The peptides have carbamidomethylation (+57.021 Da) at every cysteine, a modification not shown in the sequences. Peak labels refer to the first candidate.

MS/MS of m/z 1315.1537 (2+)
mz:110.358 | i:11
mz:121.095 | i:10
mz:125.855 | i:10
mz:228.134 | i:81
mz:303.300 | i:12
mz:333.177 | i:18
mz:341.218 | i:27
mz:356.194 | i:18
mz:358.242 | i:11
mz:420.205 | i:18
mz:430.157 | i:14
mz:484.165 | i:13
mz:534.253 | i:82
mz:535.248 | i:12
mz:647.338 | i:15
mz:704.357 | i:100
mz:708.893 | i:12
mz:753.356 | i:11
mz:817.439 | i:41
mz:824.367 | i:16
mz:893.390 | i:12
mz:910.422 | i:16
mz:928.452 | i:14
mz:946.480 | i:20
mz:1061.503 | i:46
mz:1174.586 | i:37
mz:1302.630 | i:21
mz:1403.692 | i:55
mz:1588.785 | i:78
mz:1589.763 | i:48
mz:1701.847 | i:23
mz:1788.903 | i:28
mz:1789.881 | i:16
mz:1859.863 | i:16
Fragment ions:
- y3 +GEK, 333.177
- y4 +S, 420.205
- y5 +N, 534.253
- y6 +I, 647.338
- y7 +G, 704.357
- y8 +L, 817.439
- y9 +E, 946.480
- y10 +D, 1061.503
- y11 +L, 1174.586
- y12 +Q, 1302.630
- y13 +T, 1403.692
- y15 +GQ, 1588.785
- y16 +L, 1701.847
- y17 +S, 1788.903
- b2 +IN, 228.134
- b3 +L, 341.218
- b9, 928.452
- b7-NH3, 753.356
- b8-NH3, 824.367
- b9-H2O, 910.422
- NLQ internal, 356.194
- QGED internal, 430.157
Hits:
#1 INLQGEDASLGQTQLDELGINSGEK (prob. 99%)
Mods: none; Intensity explained: 81%

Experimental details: The protease here was trypsin. Ion dissociation was performed by HCD.